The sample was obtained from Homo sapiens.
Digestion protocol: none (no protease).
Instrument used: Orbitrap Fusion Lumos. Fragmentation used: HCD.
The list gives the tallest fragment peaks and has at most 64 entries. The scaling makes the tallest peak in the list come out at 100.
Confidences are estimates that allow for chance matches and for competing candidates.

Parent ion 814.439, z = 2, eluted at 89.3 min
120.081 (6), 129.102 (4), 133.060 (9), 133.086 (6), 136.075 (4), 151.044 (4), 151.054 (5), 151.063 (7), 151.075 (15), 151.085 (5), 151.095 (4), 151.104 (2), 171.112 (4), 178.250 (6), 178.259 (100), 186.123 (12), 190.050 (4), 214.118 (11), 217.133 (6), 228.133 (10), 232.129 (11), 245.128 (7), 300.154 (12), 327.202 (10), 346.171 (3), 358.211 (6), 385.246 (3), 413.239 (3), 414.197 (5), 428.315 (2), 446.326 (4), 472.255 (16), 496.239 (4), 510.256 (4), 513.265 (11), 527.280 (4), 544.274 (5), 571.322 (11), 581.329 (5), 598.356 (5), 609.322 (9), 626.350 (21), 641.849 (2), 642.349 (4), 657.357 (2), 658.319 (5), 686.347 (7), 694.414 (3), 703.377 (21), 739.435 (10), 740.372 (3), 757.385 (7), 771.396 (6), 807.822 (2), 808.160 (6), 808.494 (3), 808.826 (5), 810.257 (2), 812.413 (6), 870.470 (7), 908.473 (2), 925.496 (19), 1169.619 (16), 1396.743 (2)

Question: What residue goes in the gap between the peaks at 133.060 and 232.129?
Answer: Between the peaks lies a gap of 99.069, matching valine (V), for which the residue mass is 99.068.

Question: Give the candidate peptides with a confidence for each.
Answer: LGEINVIGEPFLNVN (0.99)

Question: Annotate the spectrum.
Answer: 703.377 y6, 626.350 b6, 925.496 b9, 472.255 PFLN internal, 1169.619 b11, 300.154 b3, 232.129 y2, 214.118 y2-H2O, 571.322 PFLNV internal, 739.435 b7, 327.202 INV internal, 133.060 y1, 609.322 b6-NH3, 686.347 y6-NH3, 358.211 PFL internal, 120.081 imm(F), 598.356 a6, 414.197 GEIN internal, 510.256 b5-NH3, 527.280 b5, 171.112 b2, 346.171 y3, 413.239 b4, 385.246 a4, 1396.743 b13, 908.473 b9-NH3